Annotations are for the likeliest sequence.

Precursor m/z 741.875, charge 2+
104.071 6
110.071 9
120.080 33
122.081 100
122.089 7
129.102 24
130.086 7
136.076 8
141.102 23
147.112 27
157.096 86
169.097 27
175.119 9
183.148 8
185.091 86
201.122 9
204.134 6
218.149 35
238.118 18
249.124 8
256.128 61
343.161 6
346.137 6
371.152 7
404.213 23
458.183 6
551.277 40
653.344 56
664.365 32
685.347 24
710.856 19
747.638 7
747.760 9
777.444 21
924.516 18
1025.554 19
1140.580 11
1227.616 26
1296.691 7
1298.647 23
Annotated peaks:
y1 +K 147.112
y2 +A 218.149
y4 +GE 404.213
y5 +F 551.277
y6 +I 664.365
y7 +I 777.444
y8 +F 924.516
y9 +T 1025.554
y10 +D 1140.580
y11 +S 1227.616
y12 +A 1298.647
b2 +SP 185.091
b3 +A 256.128
b4 +S 343.161
b5 +D 458.183
y1-H2O 129.102
y1-NH3 130.086
y2-NH3 201.122
b3-H2O 238.118
a2 157.096
internal PA-CO 141.102
internal PA 169.097
internal TF 249.124
internal PASD 371.152
imm. F 120.080
Likeliest peptide: SPASDTFIIFGEAK (near certain)
Modifications: none
Calculated mass: 1481.7402 Da
Intensity explained: 70%
Bond coverage: 11 of 13
Residues whose order the peaks leave open: S1-P2, G11-E12

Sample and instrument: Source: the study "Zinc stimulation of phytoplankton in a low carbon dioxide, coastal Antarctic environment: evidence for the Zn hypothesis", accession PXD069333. The enzyme used for digestion was trypsin. MS used: Orbitrap Fusion.